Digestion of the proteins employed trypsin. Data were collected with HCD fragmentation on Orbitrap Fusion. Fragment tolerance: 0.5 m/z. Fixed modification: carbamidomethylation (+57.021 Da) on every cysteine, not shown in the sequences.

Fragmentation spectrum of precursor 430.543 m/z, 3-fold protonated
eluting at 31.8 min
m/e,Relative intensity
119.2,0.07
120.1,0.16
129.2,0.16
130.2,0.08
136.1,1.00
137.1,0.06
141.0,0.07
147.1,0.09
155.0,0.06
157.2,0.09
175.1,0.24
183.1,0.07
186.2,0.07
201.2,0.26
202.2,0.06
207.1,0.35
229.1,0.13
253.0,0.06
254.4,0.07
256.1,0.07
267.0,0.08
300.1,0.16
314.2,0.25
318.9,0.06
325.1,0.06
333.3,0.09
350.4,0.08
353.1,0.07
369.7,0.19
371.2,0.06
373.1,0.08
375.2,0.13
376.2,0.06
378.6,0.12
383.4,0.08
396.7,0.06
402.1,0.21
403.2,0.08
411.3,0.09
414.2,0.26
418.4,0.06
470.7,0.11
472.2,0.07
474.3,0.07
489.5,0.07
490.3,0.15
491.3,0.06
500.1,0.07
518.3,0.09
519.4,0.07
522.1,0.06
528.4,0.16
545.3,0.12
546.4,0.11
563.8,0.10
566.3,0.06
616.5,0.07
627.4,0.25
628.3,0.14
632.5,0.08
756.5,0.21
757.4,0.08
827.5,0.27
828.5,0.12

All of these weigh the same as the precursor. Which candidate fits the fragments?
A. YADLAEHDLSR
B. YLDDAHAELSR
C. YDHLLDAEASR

Final answer: A, YADLAEHDLSR. Tally of matched b and y ions: 13 for A, 4 for B and 7 for C.

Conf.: 0.99
Annotation: 175.1 -> y1 +R, 375.2 -> y3 +LS, 490.3 -> y4 +D, 627.4 -> y5 +H, 314.2 -> y5++, 756.5 -> y6 +E, 378.6 -> y6++, 827.5 -> y7 +A, 414.2 -> y7++, 470.7 -> y8++ +L, 528.4 -> y9++ +D, 563.8 -> y10++ +A, 157.2 -> y1-H2O, 369.7 -> y6-H2O++, 207.1 -> a2, 136.1 -> imm. Y, 491.3 -> y4 isotope, 628.3 -> y5 isotope, 757.4 -> y6 isotope, 828.5 -> y7 isotope